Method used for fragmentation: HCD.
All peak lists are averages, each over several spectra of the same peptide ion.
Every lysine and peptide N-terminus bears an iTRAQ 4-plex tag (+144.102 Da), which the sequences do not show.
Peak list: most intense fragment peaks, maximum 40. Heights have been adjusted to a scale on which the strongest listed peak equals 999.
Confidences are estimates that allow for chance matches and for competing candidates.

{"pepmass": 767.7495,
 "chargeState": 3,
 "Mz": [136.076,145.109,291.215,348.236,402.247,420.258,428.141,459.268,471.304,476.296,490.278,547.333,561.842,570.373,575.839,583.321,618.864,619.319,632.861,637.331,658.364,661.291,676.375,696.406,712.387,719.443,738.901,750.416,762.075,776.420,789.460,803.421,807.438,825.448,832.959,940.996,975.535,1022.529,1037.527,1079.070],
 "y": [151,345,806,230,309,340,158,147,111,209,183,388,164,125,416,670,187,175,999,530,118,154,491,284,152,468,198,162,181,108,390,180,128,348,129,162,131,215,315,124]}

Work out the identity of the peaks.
{"291.215": "y1+ +K", "420.258": "y2+ +E", "583.321": "y3+ +Y", "696.406": "y4+ +L", "825.448": "y5+ +E", "1037.527": "y7+ +PD", "712.387": "y9++ +KN", "776.420": "y10++ +Q", "832.959": "y11++ +I", "940.996": "y13++ +SE", "1022.529": "y14++ +Y", "637.331": "b4+", "750.416": "b5+ +I", "575.839": "b7++ +QK", "632.861": "b8++ +N", "738.901": "b10++ +PD", "803.421": "b11++ +E", "402.247": "y2-H2O+", "807.438": "y5-H2O+", "490.278": "b3-H2O+", "619.319": "b4-H2O+", "762.075": "p-NH3+++", "136.076": "imm. Y", "145.109": "intact tag"}

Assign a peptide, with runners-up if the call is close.
IYSEIQKNPDELYEK
ID confidence: very strong, 99%

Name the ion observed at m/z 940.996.
m/z 940.996 = y13++; the last 13 residues (SEIQKNPDELYEK), charge 2+.

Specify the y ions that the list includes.
y1, y2, y3, y4, y5, y7, y9, y10, y11, y13 and y14.